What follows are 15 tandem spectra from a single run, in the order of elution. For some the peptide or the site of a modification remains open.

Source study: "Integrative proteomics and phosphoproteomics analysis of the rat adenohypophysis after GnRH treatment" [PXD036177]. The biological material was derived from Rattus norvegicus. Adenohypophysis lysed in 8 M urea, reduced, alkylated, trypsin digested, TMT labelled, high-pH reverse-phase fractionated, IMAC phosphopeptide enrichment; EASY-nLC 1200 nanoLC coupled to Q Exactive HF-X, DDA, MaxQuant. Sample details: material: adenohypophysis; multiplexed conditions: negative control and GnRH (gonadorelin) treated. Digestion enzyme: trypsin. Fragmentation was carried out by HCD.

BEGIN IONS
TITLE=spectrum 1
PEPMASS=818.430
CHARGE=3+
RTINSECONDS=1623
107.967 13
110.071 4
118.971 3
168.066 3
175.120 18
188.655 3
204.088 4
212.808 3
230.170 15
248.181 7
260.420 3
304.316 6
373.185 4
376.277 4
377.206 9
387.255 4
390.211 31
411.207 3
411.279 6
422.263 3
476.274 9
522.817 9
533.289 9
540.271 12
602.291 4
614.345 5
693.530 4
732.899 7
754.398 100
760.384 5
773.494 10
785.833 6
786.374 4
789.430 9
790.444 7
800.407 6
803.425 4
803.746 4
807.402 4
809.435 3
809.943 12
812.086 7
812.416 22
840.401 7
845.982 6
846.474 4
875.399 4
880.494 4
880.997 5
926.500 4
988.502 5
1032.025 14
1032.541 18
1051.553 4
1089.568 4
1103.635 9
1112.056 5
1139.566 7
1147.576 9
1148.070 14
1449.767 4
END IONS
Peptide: (tmt)-K(tmt)ADRDQYELLC(cam)PDNTR picked at isotope +1 0.99
Molecular formula: C98[13C]8H172N28[15N]2O34S; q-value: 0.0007; Order taken from the database: K1-D3, R4-D5, Q6-E8, P12-D13, N14-T15
Peak identities: 175.120 -> y1, 230.170 -> intact tag, 373.185 -> y3-NH3, 387.255 -> b3^2, 390.211 -> y3, 522.817 -> b5^2, 602.291 -> y5, 732.899 -> b8^2, 773.494 -> b3, 789.430 -> b9^2, 812.086 -> prec-H2O^3, 812.416 -> prec-NH3^3, 840.401 -> y13^2, 845.982 -> b10^2, 875.399 -> y7, 988.502 -> y8, 1032.025 -> b13^2, 1139.566 -> b15^2

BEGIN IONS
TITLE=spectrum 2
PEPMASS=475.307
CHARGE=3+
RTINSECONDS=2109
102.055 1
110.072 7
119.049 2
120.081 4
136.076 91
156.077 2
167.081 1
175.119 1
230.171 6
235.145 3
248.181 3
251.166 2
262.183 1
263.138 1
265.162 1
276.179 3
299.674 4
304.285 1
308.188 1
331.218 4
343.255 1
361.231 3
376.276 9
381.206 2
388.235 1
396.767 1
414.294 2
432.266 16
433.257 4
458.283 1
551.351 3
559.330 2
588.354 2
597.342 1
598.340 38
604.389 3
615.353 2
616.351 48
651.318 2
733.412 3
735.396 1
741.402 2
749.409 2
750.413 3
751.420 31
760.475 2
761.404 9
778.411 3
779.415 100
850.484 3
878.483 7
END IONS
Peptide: (tmt)-LAHLGVQ(deam)VK(tmt) 0.70; something else 0.30
Peak identities: 110.072 -> Imm-H, 230.171 -> intact tag, 276.179 -> b3^2, 343.255 -> b1, 361.231 -> b5^2, 376.276 -> y1, 414.294 -> b2, 551.351 -> b3, 604.389 -> y3, 760.475 -> y5

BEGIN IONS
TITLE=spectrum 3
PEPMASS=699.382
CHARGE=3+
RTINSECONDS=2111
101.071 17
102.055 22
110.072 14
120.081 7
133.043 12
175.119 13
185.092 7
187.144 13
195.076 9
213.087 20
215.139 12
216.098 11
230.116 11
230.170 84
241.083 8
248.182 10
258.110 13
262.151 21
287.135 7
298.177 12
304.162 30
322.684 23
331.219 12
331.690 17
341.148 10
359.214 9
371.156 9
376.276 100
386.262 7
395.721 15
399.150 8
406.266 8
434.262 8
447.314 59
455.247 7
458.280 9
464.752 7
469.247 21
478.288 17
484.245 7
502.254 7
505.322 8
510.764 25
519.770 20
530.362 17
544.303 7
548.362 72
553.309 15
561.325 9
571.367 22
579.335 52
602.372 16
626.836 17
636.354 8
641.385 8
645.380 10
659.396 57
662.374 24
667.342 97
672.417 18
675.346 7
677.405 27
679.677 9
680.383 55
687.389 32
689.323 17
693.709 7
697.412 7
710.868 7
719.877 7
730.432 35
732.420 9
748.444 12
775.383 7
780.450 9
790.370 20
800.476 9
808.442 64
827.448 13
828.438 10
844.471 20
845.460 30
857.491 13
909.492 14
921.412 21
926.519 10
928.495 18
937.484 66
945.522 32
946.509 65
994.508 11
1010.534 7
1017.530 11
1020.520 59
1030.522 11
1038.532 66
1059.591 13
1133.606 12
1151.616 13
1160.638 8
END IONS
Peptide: unknown

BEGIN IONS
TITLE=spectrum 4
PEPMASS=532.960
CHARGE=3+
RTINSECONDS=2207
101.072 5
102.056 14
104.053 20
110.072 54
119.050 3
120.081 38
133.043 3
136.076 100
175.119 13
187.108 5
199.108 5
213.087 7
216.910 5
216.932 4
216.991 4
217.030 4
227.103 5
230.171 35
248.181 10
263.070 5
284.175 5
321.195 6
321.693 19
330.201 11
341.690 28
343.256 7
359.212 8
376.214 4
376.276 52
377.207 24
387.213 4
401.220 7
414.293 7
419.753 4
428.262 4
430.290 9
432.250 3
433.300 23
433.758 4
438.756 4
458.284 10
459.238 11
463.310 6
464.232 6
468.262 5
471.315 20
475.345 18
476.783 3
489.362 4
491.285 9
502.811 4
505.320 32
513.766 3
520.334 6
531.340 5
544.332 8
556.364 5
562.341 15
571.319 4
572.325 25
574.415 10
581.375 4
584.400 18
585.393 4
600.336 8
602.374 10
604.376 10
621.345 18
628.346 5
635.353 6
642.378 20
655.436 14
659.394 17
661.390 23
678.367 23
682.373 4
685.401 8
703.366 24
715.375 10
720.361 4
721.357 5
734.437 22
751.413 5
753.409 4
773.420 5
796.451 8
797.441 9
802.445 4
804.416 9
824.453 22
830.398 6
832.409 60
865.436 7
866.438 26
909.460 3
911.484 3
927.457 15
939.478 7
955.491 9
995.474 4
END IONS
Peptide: (tmt)-FNLGYMHEK(tmt) 0.99
Molecular formula: C68[13C]8H115N15[15N]2O18S; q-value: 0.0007; Cleavage: one end was not made by the enzyme; Order taken from the database: F1-N2, L3-G4
Peak identities: 102.056 -> Imm-E, 104.053 -> Imm-M, 110.072 -> Imm-H, 120.081 -> Imm-F, 136.076 -> Imm-Y, 230.171 -> intact tag, 321.693 -> y3^2, 376.276 -> y1, 387.213 -> y4^2, 491.285 -> b2, 505.320 -> y2, 642.378 -> y3, 661.390 -> b4, 773.420 -> y4, 824.453 -> b5, 955.491 -> b6

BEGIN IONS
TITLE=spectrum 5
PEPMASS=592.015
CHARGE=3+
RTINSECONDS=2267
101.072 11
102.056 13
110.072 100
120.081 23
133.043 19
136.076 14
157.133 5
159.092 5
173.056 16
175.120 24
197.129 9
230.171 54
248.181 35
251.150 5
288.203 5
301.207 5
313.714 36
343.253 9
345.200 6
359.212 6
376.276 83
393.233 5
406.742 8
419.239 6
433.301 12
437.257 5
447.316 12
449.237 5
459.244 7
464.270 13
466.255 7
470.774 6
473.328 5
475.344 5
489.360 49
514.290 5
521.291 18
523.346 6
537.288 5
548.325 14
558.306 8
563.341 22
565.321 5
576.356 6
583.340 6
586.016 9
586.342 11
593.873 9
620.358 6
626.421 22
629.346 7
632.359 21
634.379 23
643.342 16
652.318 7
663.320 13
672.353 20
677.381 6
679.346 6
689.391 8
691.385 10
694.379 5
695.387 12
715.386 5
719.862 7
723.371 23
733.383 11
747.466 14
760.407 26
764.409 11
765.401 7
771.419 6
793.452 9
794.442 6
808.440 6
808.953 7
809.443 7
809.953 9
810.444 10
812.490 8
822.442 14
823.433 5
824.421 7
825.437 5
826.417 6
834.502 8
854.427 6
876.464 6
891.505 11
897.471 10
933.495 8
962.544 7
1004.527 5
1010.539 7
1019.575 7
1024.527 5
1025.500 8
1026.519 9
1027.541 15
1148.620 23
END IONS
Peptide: (tmt)-YQLLSGAGEHLK(tmt) 0.99
Molecular formula: C75[13C]8H134N18[15N]2O22; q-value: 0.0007; Cleavage: one end was not made by the enzyme; Order taken from the database: none
Peak identities: 101.072 -> Imm-Q, 102.056 -> Imm-E, 110.072 -> Imm-H, 136.076 -> Imm-Y, 230.171 -> intact tag, 313.714 -> y3^2, 376.276 -> y1, 393.233 -> b1, 406.742 -> y5^2, 470.774 -> y7^2, 489.360 -> y2, 514.290 -> y8^2, 521.291 -> b2, 586.016 -> prec-H2O^3, 586.342 -> prec-NH3^3, 626.421 -> y3, 634.379 -> b3, 643.342 -> b10^2, 747.466 -> b4, 812.490 -> y5, 834.502 -> b5, 891.505 -> b6, 962.544 -> b7, 1010.539 -> y8-NH3, 1019.575 -> b8, 1148.620 -> b9

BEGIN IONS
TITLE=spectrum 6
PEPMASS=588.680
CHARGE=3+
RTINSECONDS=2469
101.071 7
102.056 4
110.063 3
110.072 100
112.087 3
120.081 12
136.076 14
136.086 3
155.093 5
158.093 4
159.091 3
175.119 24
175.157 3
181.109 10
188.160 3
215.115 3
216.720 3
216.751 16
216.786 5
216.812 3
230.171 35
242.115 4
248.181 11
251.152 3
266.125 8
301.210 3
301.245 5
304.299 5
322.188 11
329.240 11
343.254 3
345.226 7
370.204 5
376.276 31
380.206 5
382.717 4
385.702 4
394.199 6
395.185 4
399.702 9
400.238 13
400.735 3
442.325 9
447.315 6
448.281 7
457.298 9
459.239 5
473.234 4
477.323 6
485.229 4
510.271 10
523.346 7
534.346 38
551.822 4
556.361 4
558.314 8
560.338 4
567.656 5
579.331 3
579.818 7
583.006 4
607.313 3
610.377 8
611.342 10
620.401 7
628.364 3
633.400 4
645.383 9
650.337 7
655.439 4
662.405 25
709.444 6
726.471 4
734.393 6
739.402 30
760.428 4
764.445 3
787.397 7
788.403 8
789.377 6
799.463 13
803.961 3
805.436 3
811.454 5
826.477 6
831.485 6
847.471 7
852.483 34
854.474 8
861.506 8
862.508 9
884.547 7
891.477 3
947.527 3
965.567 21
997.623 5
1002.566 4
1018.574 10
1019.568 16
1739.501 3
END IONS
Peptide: (tmt)-AFYQLIHQGTK(tmt) 0.99
Molecular formula: C77[13C]8H132N18[15N]2O20; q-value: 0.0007; Cleavage: one end was not made by the enzyme; Order taken from the database: none
Peak identities: 101.071 -> Imm-Q, 110.072 -> Imm-H, 120.081 -> Imm-F, 136.076 -> Imm-Y, 230.171 -> intact tag, 251.152 -> int. IH, 266.125 -> int. HQ, 301.210 -> b1, 376.276 -> y1, 400.238 -> y5^2, 448.281 -> b2, 477.323 -> y2, 534.346 -> y3, 551.822 -> b7^2, 583.006 -> prec-NH3^3, 611.342 -> b3, 645.383 -> y4-NH3, 662.405 -> y4, 739.402 -> b4, 799.463 -> y5, 852.483 -> b5, 965.567 -> b6

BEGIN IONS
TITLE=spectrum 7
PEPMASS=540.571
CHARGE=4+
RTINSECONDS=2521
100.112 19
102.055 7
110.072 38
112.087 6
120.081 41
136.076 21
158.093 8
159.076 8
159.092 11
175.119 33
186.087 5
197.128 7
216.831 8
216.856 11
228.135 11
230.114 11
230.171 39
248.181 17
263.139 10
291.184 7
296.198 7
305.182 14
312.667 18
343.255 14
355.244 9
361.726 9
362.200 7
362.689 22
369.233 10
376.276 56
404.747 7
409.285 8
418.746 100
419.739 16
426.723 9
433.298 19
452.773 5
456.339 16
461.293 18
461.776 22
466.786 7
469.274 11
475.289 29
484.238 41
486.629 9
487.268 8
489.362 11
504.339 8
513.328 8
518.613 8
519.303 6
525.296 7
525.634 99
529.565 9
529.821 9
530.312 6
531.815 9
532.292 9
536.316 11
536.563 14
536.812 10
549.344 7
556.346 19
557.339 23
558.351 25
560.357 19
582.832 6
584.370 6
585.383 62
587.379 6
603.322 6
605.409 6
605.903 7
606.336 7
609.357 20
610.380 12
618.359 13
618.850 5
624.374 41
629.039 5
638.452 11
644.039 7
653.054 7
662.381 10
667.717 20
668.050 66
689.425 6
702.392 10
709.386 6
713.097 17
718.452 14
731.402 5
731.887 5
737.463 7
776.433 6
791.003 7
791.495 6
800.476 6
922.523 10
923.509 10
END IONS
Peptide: (tmt)-LLELGPK(tmt)PEVAQQTR, carrying a sodium ion in place of a proton (+21.982 Da) at an undetermined site 0.90
Peak identities: 102.055 -> Imm-E, 112.087 -> Imm-R-NH3, 158.093 -> y1-NH3, 175.119 -> y1, 230.171 -> intact tag, 343.255 -> b1, 456.339 -> b2, 525.634 -> y12^3, 536.316 -> prec-NH3^4, 536.563 -> prec-NH3^4 13C, 536.812 -> prec-NH3^4 13C2, 585.383 -> b3, 603.322 -> y5, 605.409 -> b7^2, 702.392 -> y6, 731.402 -> y11^2

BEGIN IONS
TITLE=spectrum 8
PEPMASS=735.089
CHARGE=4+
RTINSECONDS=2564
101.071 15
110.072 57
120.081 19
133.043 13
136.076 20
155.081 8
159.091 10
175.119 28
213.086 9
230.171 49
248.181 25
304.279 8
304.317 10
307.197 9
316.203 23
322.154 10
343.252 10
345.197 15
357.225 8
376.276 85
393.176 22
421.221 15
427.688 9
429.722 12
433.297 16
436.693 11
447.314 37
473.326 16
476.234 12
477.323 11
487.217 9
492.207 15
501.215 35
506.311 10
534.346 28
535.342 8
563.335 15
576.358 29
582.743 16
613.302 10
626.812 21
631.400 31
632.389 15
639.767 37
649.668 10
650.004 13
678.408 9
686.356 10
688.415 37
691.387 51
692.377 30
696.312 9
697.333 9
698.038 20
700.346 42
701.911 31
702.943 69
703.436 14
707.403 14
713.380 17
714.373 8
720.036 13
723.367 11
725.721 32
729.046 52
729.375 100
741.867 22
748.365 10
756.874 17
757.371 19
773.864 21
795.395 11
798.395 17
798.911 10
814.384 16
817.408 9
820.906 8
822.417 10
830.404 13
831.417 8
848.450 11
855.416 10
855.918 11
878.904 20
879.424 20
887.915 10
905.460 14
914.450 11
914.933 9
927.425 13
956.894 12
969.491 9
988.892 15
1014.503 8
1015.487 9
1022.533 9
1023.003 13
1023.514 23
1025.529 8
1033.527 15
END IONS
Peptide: (tmt)-DMHGDSEYNIM(ox)FGPDIC(cam)GPGTK(tmt) + a sodium ion in place of a proton (+21.982 Da) (site open) 0.85; something else 0.15
Peak identities: 110.072 -> Imm-H, 120.081 -> Imm-F, 133.043 -> Imm-C(cam), 136.076 -> Imm-Y, 230.171 -> intact tag, 307.197 -> y4-H2O^2, 316.203 -> y4^2, 345.197 -> b1, 376.276 -> y1, 393.176 -> b5^2, 427.688 -> b6-H2O^2, 436.693 -> b6^2, 476.234 -> b2, 477.323 -> y2, 492.207 -> b7-H2O^2, 501.215 -> b7^2, 534.346 -> y3, 582.743 -> b8^2, 613.302 -> b3, 626.812 -> y10^2, 631.400 -> y4, 639.767 -> b9^2, 688.415 -> y5, 696.312 -> b10^2, 700.346 -> y11^2, 741.867 -> y12-CH4SO^2, 773.864 -> y12^2, 830.404 -> y13^2, 831.417 -> y6-NH3, 848.450 -> y6, 878.904 -> y14-NH3^2, 988.892 -> b15^2

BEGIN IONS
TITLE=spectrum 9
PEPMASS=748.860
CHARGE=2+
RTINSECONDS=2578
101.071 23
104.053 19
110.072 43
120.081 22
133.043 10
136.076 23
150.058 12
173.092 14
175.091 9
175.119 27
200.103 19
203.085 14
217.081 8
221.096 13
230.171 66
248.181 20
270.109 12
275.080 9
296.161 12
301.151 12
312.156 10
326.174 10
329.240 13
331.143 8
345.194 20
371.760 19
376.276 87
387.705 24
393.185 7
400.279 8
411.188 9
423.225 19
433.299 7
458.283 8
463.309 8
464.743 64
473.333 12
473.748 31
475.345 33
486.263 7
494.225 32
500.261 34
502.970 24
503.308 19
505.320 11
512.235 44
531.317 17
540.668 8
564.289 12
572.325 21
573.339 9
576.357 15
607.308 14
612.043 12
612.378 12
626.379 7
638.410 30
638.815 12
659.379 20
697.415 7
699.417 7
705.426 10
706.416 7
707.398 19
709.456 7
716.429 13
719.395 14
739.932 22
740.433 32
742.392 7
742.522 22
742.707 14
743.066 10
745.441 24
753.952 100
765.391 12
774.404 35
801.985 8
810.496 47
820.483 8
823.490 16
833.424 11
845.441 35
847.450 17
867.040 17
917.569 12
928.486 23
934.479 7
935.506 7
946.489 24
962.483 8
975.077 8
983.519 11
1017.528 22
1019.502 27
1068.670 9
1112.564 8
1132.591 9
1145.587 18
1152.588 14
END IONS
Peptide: (tmt)-VAMQDATAQMAM 0.90
Molecular formula: C58[13C]4H106N15[15N]O20S3; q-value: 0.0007; Cleavage: one end was not made by the enzyme; Order taken from the database: none
Peak identities: 101.071 -> Imm-Q, 104.053 -> Imm-M, 150.058 -> y1, 203.085 -> y2-H2O, 221.096 -> y2, 230.171 -> intact tag, 329.240 -> b1, 400.279 -> b2, 531.317 -> b3, 659.379 -> b4, 774.404 -> b5, 845.441 -> b6, 928.486 -> b7-H2O, 946.489 -> b7, 1017.528 -> b8, 1145.587 -> b9

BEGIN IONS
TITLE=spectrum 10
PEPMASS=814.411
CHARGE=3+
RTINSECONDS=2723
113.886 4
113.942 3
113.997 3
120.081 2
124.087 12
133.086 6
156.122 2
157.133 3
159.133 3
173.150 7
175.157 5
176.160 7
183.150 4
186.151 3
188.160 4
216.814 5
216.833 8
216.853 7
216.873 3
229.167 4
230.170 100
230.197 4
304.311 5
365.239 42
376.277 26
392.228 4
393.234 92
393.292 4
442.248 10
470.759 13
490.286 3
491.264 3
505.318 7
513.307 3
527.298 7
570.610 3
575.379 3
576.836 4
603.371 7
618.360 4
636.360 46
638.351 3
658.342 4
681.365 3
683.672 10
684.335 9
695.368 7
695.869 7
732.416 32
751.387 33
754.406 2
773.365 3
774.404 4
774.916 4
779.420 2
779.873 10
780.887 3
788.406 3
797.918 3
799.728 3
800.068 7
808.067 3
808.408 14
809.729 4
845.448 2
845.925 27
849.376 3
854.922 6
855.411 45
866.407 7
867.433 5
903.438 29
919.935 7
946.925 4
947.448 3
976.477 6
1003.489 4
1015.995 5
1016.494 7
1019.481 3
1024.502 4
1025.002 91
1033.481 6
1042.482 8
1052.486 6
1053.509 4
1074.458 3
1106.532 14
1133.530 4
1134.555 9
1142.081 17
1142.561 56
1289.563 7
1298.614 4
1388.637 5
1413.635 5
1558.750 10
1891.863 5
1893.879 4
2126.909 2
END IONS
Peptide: unknown

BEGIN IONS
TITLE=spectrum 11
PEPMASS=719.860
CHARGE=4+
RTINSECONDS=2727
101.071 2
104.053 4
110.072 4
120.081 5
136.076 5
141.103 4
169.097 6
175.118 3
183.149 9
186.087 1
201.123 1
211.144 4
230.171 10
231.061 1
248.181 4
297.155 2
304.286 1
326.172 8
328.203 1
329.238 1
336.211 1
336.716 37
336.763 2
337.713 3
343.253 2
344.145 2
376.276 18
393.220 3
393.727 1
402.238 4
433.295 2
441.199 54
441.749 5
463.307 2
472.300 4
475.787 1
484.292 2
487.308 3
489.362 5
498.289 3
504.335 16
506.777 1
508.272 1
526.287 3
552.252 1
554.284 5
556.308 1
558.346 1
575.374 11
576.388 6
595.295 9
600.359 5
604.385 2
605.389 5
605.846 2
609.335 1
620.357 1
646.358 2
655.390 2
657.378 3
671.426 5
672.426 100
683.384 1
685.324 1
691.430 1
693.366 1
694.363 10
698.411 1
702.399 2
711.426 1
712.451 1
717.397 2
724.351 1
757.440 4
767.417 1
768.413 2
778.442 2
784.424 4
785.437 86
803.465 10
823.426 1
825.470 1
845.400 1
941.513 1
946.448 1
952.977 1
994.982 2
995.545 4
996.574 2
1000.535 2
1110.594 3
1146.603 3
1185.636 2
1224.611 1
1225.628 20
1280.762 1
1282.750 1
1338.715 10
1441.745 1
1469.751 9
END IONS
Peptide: (tmt)-SYDVPPPPMEPDHPFYSN(deam)ISK(tmt) 0.90
Molecular formula: C127[13C]8H196N26[15N]2O39S; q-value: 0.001; Order taken from the database: S1-D3, P8-H13, P14-F15
Peak identities: 104.053 -> Imm-M, 110.072 -> Imm-H, 120.081 -> Imm-F, 136.076 -> Imm-Y, 230.171 -> intact tag, 376.276 -> y1, 463.307 -> y2, 576.388 -> y3, 595.295 -> b3, 691.430 -> y4, 694.363 -> b4, 778.442 -> y5, 941.513 -> y6, 946.448 -> y14^2, 994.982 -> y15^2, 1185.636 -> y8

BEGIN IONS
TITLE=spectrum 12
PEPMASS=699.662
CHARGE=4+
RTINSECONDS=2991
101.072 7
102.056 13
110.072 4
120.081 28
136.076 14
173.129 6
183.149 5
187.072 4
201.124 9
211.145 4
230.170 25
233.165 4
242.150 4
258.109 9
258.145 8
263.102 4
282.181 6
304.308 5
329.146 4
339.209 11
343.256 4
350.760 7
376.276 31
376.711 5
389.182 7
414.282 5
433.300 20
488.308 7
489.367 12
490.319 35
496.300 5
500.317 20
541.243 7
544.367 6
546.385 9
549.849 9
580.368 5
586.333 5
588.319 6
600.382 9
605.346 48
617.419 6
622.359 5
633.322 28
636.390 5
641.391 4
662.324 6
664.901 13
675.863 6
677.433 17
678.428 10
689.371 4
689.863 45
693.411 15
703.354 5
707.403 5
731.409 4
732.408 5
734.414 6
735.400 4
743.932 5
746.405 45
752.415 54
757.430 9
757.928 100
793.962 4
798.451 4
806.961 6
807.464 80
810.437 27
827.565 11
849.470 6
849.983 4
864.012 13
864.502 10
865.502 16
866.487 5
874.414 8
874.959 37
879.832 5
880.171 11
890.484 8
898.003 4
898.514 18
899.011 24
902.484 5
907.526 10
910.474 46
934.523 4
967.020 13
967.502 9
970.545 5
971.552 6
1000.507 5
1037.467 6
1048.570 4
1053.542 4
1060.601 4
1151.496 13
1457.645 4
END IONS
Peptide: unidentified

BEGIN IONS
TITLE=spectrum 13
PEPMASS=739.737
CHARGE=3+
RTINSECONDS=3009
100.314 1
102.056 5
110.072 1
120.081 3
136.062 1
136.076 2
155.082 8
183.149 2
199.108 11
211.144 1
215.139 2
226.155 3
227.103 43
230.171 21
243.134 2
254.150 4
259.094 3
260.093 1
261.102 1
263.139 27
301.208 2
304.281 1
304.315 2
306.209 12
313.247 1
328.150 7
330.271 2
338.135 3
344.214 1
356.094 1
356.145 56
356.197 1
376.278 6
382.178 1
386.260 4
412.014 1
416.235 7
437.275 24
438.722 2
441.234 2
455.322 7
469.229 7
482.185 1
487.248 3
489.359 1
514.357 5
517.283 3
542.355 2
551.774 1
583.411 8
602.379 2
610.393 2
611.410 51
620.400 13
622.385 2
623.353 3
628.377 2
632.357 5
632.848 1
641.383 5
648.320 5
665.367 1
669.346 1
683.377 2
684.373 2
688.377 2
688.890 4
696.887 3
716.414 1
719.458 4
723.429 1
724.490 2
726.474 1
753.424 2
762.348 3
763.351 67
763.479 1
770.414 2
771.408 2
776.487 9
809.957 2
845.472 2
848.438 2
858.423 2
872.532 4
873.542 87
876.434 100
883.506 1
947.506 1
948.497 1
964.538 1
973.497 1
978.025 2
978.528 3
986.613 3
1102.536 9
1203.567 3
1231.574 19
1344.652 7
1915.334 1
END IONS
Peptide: (tmt)-ADTMDLPEELPGVK(tmt)PF 0.99
Molecular formula: C95[13C]8H163N19[15N]2O30S; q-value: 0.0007; Cleavage: one end was not made by the enzyme; Order taken from the database: G12-V13, P15-F16
Peak identities: 102.056 -> Imm-E, 120.081 -> Imm-F, 155.082 -> int. PG, 183.149 -> int. LP-CO, 199.108 -> int. PE-CO, 211.144 -> int. LP, 215.139 -> int. EL-CO, 227.103 -> int. PE, 230.171 -> intact tag, 243.134 -> int. EL, 254.150 -> int. PGV, 259.094 -> int. EE, 263.139 -> y2, 301.208 -> b1, 338.135 -> int. PEE-H2O, 356.145 -> int. PEE, 416.235 -> b2, 437.275 -> y6^2, 455.322 -> int. K(tmt)P, 469.229 -> int. LPEE, 514.357 -> int. GVK(tmt), 517.283 -> b3, 611.410 -> int. PGVK(tmt), 620.400 -> y3, 648.320 -> b4, 763.351 -> b5, 776.487 -> y5, 848.438 -> a6, 858.423 -> b6-H2O, 873.542 -> y6, 876.434 -> b6, 973.497 -> b7, 978.025 -> b14^2, 978.528 -> b14^2 13C, 1102.536 -> b8, 1231.574 -> b9, 1344.652 -> b10

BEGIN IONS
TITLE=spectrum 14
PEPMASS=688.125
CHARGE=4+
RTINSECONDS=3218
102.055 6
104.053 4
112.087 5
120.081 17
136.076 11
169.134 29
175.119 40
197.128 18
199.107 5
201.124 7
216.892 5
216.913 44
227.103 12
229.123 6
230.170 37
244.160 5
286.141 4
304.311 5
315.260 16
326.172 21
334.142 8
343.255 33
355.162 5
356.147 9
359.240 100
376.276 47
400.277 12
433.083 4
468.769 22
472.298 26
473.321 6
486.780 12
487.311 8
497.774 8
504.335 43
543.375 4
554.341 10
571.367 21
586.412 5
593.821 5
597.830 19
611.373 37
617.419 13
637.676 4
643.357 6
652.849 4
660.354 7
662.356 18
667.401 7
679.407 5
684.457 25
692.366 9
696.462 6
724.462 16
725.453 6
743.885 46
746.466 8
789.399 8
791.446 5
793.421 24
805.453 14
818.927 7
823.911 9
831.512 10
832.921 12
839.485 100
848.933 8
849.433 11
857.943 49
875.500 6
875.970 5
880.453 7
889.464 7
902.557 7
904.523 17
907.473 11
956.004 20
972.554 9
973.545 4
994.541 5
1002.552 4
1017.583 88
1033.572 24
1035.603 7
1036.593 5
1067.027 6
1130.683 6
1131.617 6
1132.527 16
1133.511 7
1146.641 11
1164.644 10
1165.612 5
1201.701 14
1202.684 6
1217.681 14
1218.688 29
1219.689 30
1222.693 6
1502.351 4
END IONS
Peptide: (tmt)-LGPGGLDPVEVYESLPEELQK(tmt), carrying a sodium ion in place of a proton (+21.982 Da) at an undetermined site 0.90
Peak identities: 102.055 -> Imm-E, 136.076 -> Imm-Y, 169.134 -> int. PV-CO, 197.128 -> int. PV, 199.107 -> int. PE-CO, 201.124 -> int. SL, 227.103 -> int. PE, 230.170 -> intact tag, 244.160 -> y2-NH3^2, 286.141 -> int. GLD, 315.260 -> a1, 326.172 -> int. LDP, 343.255 -> b1, 356.147 -> int. PEE, 376.276 -> y1, 400.277 -> b2, 486.780 -> y6^2, 487.311 -> y2-NH3, 504.335 -> y2, 611.373 -> b5, 617.419 -> y3, 662.356 -> y9^2, 696.462 -> a6, 724.462 -> b6, 743.885 -> y10^2, 746.466 -> y4, 793.421 -> y11^2, 839.485 -> b7, 848.933 -> y12-H2O^2, 849.433 -> y12-NH3^2, 857.943 -> y12^2, 875.500 -> y5, 907.473 -> y13^2, 956.004 -> y14^2, 972.554 -> y6, 1017.583 -> b9-H2O, 1035.603 -> b9, 1146.641 -> b10-H2O, 1164.644 -> b10

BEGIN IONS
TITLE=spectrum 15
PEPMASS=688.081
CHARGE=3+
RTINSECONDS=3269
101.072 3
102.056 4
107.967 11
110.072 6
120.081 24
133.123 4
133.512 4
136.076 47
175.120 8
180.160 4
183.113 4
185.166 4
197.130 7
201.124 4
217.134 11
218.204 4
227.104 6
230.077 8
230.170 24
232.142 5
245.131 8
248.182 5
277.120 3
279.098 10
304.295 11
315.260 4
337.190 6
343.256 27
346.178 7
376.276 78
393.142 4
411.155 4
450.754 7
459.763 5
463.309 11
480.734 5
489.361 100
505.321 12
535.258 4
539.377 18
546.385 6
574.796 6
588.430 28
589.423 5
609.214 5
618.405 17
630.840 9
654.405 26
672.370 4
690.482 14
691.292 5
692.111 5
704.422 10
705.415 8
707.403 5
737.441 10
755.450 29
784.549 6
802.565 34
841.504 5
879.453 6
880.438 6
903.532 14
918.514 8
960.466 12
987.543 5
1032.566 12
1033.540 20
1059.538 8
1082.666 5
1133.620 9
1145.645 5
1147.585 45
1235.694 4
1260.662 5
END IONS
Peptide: (tmt)-IPVDTYN(deam)NILTVLK(tmt) 0.80; (tmt)-IPVDTYNN(deam)ILTVLK(tmt) 0.15
Peak identities under the best match: 136.076 -> Imm-Y, 183.113 -> int. TV-H2O, 197.130 -> int. PV, 201.124 -> int. TV, 230.077 -> int. N(deam)N, 230.170 -> intact tag, 279.098 -> int. YN(deam), 315.260 -> a1, 343.256 -> b1, 376.276 -> y1, 393.142 -> int. YN(deam)N, 489.361 -> y2, 539.377 -> b3, 588.430 -> y3, 654.405 -> b4, 691.292 -> int. PVDTYN(deam), 737.441 -> b5-H2O, 755.450 -> b5, 784.549 -> y5-H2O, 802.565 -> y5, 918.514 -> b6, 1033.540 -> b7, 1147.585 -> b8, 1260.662 -> b9